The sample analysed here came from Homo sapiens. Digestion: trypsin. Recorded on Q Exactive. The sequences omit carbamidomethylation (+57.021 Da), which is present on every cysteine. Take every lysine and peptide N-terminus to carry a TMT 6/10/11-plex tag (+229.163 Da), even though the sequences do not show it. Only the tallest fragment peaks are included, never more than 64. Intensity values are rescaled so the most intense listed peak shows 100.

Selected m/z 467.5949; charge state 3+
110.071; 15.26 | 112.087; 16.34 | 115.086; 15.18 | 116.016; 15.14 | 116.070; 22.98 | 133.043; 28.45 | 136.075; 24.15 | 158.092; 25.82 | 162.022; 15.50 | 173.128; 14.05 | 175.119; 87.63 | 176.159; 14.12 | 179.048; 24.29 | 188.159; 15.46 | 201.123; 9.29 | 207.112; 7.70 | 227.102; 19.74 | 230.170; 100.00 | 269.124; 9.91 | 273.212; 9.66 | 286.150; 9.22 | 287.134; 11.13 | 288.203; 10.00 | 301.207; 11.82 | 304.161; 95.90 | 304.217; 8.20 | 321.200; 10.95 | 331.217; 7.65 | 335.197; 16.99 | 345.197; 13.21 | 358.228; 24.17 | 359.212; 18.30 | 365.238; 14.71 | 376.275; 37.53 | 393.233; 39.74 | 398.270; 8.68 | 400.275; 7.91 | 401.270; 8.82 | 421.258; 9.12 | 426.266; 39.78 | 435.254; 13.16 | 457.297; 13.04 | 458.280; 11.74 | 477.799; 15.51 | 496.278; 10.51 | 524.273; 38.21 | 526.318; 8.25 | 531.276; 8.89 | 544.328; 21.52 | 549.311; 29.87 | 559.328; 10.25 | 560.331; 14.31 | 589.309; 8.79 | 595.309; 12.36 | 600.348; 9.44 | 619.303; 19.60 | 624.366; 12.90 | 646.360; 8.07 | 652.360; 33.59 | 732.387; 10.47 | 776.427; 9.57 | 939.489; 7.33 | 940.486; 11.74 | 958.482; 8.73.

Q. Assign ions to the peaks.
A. 175.119 y1+ +R | 304.161 y2+ +E | 619.303 y5+ +SLD | 732.387 y6+ +I | 958.482 y8+ +PE | 335.197 b4++ | 435.254 b6++ +IS | 549.311 b8++ +LD | 158.092 y1-NH3+ | 286.150 y2-H2O+ | 287.134 y2-NH3+ | 426.266 b2-NH3+ | 652.360 b4-NH3+ | 112.087 Imm-R-NH3 | 230.170 cleaved tag

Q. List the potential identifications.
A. GRPEISLDER - 99%

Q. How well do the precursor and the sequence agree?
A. The calculated m/z equals 467.5947; accordingly, the error equals +0.5 ppm.